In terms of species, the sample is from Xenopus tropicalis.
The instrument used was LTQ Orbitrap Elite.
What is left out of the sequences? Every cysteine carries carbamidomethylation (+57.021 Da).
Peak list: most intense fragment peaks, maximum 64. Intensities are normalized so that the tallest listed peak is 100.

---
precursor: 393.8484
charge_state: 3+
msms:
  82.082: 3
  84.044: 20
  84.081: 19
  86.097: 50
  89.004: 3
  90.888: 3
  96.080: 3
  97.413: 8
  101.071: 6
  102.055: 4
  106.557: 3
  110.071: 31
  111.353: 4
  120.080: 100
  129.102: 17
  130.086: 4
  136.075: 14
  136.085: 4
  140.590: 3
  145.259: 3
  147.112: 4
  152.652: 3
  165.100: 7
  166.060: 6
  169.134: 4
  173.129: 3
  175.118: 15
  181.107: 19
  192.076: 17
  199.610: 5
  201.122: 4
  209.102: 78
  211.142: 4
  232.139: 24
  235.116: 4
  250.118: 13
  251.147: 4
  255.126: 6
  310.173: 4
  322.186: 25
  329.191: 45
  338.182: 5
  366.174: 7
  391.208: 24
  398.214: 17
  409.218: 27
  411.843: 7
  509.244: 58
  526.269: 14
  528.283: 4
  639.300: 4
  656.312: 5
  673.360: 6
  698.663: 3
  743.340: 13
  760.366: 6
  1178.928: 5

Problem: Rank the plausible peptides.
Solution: AHISFQS[+79.9663]PGR
Match confidence: 99%

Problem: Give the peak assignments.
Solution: Q-NH3 immonium 84.044, L/I immonium 86.097, Q immonium 101.071, H immonium 110.071, F immonium 120.080, y3++ 165.100, int(IS-CO) 173.129, y1 175.118, a2 181.107, y4-H3PO4++ 199.610, int(IS) 201.122, b2 209.102, y2 232.139, int(HI) 251.147, b3 322.186, y3 329.191, int(HIS) 338.182, b4-H2O 391.208, y4-H3PO4 398.214, b4 409.218, y5-H3PO4 526.269, y7-H3PO4 760.366

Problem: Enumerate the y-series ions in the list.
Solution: y1, y2 and y3.

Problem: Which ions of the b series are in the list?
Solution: b2, b3 and b4.

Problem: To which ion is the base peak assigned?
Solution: That's F immonium at m/z 120.080, in other words the immonium ion of phenylalanine.